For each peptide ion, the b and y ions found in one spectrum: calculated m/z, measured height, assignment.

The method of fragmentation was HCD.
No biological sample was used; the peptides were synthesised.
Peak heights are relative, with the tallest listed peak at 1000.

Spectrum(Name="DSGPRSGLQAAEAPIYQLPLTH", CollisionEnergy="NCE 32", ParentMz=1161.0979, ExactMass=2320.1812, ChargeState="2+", mz_array=[156.077,257.124,370.208,467.261,520.760,580.345,585.281,620.799,669.326,708.404,725.868,770.379,807.400,871.429,898.438,927.971,969.475,1040.512,1081.604,1103.584,1169.555,1240.592,1450.729], intensity_array=[545,521,45,1000,46,154,122,135,107,30,44,44,53,144,60,62,55,51,72,88,153,273,40], label=["y_1","y_2","y_3","y_4","b_11++","y_5","b_12++","b_13++","b_14++","y_6","b_15++","b_8","b_16++","b_17++","b_9","b_18++","b_10","b_11","y_9","y_21++","b_12","b_13","b_15"])

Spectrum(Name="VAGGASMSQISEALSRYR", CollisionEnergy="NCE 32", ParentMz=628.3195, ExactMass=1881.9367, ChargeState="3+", mz_array=[171.113,175.119,228.134,285.156,338.182,356.193,383.222,491.259,547.801,611.831,655.347,720.867,764.383,799.901,828.412,856.923,892.441,981.511], intensity_array=[134,19,19,14,9,3,3,14,15,26,131,103,265,81,129,1000,426,8], label=["b_2","y_1","b_3","b_4","y_2","b_5","y_6++","y_8++","y_9++","y_10++","y_11++","y_12++","y_13++","y_14++","y_15++","y_16++","y_17++","y_8"])

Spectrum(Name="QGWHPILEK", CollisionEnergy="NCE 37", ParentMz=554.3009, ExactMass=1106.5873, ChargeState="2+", mz_array=[147.113,186.087,276.155,368.721,372.167,389.239,502.324,509.226,599.376,606.278,719.362,736.435,832.446,922.515,961.489,979.536], intensity_array=[791,190,499,113,198,777,214,77,1000,33,40,132,26,44,45,25], label=["y_1","b_2","y_2","y_6++","b_3","y_3","y_4","b_4","y_5","b_5","b_6","y_6","b_7","y_7","b_8","y_8"])

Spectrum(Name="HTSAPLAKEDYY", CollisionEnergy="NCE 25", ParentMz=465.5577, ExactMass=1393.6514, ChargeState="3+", mz_array=[182.081,239.114,247.622,345.145,397.183,468.251,494.236,499.745,525.764,607.296,678.357,717.309,788.346,901.430,1050.521], intensity_array=[1000,86,107,29,543,48,36,52,327,382,192,60,239,40,16], label=["y_1","b_2","b_5++","y_2","b_4","b_9++","b_5","y_8++","b_10++","b_11++","b_7","y_5","y_6","y_7","b_10"])

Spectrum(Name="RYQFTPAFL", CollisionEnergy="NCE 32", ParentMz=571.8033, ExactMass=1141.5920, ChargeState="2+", mz_array=[132.102,279.170,320.172,348.677,397.203,432.722,447.260,448.230,548.308,595.299,696.346,793.399,864.436,1011.505], intensity_array=[123,311,14,86,26,21,79,41,9,88,429,11,1000,238], label=["y_1","y_2","b_2","b_5++","b_6++","b_7++","y_4","b_3","y_5","b_4","b_5","b_6","b_7","b_8"])

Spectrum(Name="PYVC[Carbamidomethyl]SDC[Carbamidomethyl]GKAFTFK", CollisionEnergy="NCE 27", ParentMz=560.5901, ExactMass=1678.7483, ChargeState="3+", mz_array=[147.113,261.123,294.181,360.192,371.218,395.229,399.729,479.744,520.222,537.258,542.297,569.736,580.774,607.254,613.334,643.271,660.789,693.794,710.323,722.281,741.429,767.329,791.855,798.451,882.312,939.333,958.482,1067.428,1073.508,1138.466,1160.541,1285.534,1320.571], intensity_array=[161,482,101,121,7,62,25,217,46,33,57,24,119,8,121,21,680,14,1000,97,18,17,525,62,7,14,43,7,27,5,90,5,35], label=["y_1","b_2","y_2","b_3","y_6++","y_3","y_7++","y_8++","b_4","y_9++","y_4","b_10++","y_10++","b_5","y_5","b_11++","y_11++","b_12++","y_12++","b_6","y_6","b_13++","y_13++","y_7","b_7","b_8","y_8","b_9","y_9","b_10","y_10","b_11","y_11"])

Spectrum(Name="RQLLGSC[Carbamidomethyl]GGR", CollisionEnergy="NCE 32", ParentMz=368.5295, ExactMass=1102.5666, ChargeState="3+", mz_array=[175.119,225.100,232.140,285.167,289.162,398.251,449.193,511.335,536.225,568.357,593.246,655.389,706.330], intensity_array=[850,105,129,692,549,1000,376,150,173,224,506,50,52], label=["y_1","y_4++","y_2","b_2","y_3","b_3","y_4","b_4","y_5","b_5","y_6","b_6","y_7"])

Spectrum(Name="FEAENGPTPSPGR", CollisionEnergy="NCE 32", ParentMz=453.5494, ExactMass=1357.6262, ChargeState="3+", mz_array=[175.119,277.118,329.193,348.155,416.225,513.278,614.326,648.262,711.378,768.400], intensity_array=[278,520,179,143,108,1000,62,94,112,63], label=["y_1","b_2","y_3","b_3","y_4","y_5","y_6","b_6","y_7","y_8"])